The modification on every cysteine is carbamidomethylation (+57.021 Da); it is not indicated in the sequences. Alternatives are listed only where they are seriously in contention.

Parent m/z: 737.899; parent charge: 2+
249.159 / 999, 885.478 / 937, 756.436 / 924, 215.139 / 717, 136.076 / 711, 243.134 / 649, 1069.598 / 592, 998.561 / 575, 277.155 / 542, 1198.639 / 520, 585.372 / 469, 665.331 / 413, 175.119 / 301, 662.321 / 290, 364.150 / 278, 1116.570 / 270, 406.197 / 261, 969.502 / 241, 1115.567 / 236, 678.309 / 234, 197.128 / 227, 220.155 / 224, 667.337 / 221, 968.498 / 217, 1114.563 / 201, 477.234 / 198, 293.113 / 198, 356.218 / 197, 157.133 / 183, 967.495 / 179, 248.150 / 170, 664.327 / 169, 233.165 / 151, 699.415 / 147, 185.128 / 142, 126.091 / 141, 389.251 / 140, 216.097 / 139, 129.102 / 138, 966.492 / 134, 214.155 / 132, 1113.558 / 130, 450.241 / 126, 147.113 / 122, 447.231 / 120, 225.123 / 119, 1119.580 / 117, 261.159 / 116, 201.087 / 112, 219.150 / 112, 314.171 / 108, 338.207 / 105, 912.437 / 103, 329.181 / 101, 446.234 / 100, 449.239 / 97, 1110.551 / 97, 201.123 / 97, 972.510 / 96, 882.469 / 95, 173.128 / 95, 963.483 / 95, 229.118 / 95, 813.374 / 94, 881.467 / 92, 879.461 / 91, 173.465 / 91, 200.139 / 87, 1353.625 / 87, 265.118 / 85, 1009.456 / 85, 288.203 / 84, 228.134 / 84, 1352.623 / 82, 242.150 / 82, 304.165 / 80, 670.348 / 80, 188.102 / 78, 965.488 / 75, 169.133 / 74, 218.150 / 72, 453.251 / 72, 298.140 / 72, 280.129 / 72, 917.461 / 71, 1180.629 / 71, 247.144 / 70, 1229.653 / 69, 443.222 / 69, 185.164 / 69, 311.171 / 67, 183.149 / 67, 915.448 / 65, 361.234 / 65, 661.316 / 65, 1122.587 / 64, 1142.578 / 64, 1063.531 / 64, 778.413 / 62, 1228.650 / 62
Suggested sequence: LYEALEGNPVTIR
P(correct): 0.99
Chemical formula: C66H107N17O21
Explained intensity: 42%
Cleavages seen: 10 of 12
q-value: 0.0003
Fragment annotation: imm Y (136.08), y1 (175.12), a2 (249.16), b2 (277.16), y2 (288.20), internal-NPV (311.17), internal-EAL (314.17), internal-YEA (364.15), y3 (389.25), b3 (406.20), a4 (449.24), b4 (477.23), y5 (585.37), y6 (699.42), y7 (756.44), y8 (885.48), y9 (998.56), y10 (1069.60), y11-18 (1180.63), y11 (1198.64)

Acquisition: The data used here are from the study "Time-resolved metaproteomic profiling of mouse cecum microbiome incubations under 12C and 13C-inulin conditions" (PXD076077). Proteins were proteolysed with trypsin. The mass spectrometer used was Orbitrap Fusion, with HCD as the fragmentation method.